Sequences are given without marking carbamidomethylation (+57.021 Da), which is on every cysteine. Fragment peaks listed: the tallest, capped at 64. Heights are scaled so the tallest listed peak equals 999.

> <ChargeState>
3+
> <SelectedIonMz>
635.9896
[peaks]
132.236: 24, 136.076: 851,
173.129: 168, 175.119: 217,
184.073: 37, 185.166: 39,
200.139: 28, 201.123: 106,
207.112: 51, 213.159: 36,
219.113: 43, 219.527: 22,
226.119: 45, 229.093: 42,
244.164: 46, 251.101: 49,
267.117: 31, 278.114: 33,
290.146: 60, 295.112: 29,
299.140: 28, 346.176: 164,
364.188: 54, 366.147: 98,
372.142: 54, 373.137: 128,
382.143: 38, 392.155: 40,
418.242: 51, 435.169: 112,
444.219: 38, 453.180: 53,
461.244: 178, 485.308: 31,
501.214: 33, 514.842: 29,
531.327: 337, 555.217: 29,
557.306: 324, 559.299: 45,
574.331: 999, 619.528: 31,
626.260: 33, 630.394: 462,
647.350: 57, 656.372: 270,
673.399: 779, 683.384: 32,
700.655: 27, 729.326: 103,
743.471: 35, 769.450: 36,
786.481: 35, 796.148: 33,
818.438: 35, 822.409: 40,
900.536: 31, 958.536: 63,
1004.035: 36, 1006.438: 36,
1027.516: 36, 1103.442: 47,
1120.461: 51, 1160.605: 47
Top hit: LSYMAYYNNLVLK[Carbamyl]DR (confidence 90%)
Modifications: carbamylation on K13
Error: +0.8 ppm
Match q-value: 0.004
Protein: Vitellogenin (NEMVEDRAFT_v1g205229, A7S177)
Interpreted peaks: [(175.119, "y1"), (290.146, "y2"), (461.244, "y3"), (574.331, "y4"), (673.399, "y5"), (786.481, "y6"), (900.536, "y7"), (201.123, "b2"), (364.188, "b3"), (729.326, "b6"), (1006.438, "b8"), (1120.461, "b9"), (444.219, "y3-NH3"), (557.306, "y4-NH3"), (656.372, "y5-NH3"), (769.450, "y6-NH3"), (1160.605, "y9-NH3"), (346.176, "b3-H2O"), (1103.442, "b9-NH3"), (173.129, "a2"), (185.166, "LV-CO internal"), (213.159, "LV internal"), (229.093, "NN internal"), (251.101, "SY internal"), (267.117, "YM-CO internal"), (278.114, "YN internal"), (295.112, "YM internal"), (366.147, "YMA internal"), (382.143, "SYM internal"), (392.155, "YNN internal"), (453.180, "SYMA internal"), (555.217, "YYNN internal"), (136.076, "Imm-Y")]

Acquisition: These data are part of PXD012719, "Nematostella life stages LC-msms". Sample organism: Nematostella vectensis. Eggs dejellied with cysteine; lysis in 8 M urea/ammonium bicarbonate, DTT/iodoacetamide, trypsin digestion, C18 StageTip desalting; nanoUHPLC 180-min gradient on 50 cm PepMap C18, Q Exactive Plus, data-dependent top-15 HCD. Digested with trypsin. Fragment m/z values are singly charged equivalents where a charge could be assigned, and as recorded otherwise.